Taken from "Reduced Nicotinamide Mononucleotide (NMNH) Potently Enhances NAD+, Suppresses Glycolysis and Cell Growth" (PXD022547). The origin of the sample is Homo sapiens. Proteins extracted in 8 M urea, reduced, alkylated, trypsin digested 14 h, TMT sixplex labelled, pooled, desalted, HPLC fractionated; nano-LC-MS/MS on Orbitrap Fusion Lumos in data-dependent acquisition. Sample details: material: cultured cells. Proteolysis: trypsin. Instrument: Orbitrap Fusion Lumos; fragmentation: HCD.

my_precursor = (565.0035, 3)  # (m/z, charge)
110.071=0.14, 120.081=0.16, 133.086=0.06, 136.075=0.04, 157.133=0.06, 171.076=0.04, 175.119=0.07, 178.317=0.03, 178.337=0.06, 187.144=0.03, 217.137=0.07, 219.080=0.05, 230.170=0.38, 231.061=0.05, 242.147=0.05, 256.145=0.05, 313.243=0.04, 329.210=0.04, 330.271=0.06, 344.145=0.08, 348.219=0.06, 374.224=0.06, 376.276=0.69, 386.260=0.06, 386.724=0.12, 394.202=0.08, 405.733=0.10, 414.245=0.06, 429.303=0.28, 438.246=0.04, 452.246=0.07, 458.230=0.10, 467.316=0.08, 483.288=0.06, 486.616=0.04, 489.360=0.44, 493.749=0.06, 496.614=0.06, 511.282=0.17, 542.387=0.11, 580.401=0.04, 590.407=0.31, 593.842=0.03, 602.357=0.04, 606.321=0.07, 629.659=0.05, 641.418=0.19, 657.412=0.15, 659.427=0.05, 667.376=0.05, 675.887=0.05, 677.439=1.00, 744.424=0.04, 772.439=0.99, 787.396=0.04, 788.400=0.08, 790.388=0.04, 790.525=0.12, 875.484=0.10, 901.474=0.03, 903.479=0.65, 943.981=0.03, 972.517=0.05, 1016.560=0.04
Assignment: K(tmt)ALDDMISTLK(tmt)
Chance of being right: 0.95
Mass error: -0.6 ppm | Intensity explained: 67% | Cleavages seen: 9 of 10 | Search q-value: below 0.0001 | Protein's organism: Homo sapiens | Order not shown by the fragments: K1-A2
Assignments: 230.170 -> whole tag; 231.061 -> int. DD; 329.210 -> b4^2+; 330.271 -> a1; 344.145 -> int. LDD; 376.276 -> y1; 386.724 -> b5^2+; 429.303 -> b2; 452.246 -> b6^2+; 489.360 -> y2; 542.387 -> b3; 590.407 -> y3; 657.412 -> b4; 659.427 -> y4-H2O; 677.439 -> y4; 772.439 -> b5; 790.525 -> y5; 875.484 -> a6; 903.479 -> b6; 1016.560 -> b7